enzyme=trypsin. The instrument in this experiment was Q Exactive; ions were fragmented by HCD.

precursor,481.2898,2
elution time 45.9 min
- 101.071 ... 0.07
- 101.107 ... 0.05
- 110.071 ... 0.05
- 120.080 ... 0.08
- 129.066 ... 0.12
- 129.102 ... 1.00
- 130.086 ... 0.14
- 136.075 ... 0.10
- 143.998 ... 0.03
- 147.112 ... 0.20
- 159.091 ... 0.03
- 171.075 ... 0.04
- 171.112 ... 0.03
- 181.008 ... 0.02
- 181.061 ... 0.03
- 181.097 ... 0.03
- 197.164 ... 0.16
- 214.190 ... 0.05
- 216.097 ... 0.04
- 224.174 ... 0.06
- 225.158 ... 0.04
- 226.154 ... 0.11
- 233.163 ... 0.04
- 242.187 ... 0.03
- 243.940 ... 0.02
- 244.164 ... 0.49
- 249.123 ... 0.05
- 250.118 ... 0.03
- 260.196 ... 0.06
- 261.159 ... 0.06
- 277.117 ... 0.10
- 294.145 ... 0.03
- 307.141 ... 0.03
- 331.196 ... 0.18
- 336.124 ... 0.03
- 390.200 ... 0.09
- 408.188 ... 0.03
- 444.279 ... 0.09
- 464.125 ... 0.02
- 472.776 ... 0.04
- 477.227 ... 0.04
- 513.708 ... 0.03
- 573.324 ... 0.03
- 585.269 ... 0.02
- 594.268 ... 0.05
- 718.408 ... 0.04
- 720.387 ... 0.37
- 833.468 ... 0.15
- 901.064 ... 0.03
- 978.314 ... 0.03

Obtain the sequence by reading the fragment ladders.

The precursor at m/z 481.2898, charge 2+, has a neutral mass of 960.565 Da.

y series, C-terminal residue first, counted from water plus a proton (19.018):
y1 147.112: +128.094 = K
y2 244.164: +97.052 = P
y3 331.196: +87.032 = S
y4 444.279: +113.083 = L/I
y5 573.324: +129.045 = E
y6 720.387: +147.063 = F
y7 833.468: +113.081 = L/I
From the last y ion to the whole peptide (MH+): 128.10 = K

b ions read from the N-terminal end; the starting point is a proton (1.007):
b2 242.187: +241.180 = a gap that could be K + L/I
b? 718.408: +476.221 = a gap that this step does not resolve
From: last b ion; to: whole peptide (MH+ - H2O); difference: 225.15 = a gap that could be K + P

The matched sequence, KIFEISPK, has a theoretical mass of 960.564 Da. The mass differences alone cannot distinguish L from I.

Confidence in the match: 0.99
Annotation: [(101.11, "a1"), (120.08, "F immonium"), (129.10, "y1-H2O"), (130.09, "y1-NH3"), (147.11, "y1"), (214.19, "a2"), (224.17, "b2-H2O"), (225.16, "b2-NH3"), (226.15, "y2-H2O"), (233.16, "int(IF-CO)"), (242.19, "b2"), (244.16, "y2"), (249.12, "int(FE-CO)"), (261.16, "int(IF)"), (277.12, "int(FE)"), (331.20, "y3"), (390.20, "int(IFE)"), (444.28, "y4"), (472.78, "p-NH3(2+)"), (573.32, "y5"), (718.41, "b6"), (720.39, "y6"), (833.47, "y7")]